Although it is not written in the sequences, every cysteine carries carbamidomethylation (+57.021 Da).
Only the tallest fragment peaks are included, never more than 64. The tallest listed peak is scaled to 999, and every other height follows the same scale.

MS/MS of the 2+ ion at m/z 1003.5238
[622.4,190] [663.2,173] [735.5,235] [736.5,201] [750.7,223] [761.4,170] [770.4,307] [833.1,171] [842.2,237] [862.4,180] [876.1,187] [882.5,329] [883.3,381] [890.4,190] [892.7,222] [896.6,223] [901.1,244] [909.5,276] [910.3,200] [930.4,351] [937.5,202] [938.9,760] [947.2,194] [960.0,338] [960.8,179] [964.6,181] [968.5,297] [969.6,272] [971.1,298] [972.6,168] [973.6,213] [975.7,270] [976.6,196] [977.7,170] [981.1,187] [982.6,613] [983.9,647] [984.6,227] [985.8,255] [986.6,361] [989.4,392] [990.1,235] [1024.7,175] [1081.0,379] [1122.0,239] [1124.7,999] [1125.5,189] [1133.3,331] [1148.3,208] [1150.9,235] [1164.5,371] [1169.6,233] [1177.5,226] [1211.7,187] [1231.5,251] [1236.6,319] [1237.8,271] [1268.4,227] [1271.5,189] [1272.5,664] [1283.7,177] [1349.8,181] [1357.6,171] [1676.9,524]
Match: unassigned

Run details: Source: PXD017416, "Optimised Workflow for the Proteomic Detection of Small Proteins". Taxonomy: Bacillus subtilis subsp. subtilis str. 168. The sample: strain: 168 trp+; material: cells; extract: Lys-C digest; method: LTQ Orbitrap Elite, CID. Fragmentation method: CID. Low-resolution MS/MS; allow 0.5 m/z on fragment masses.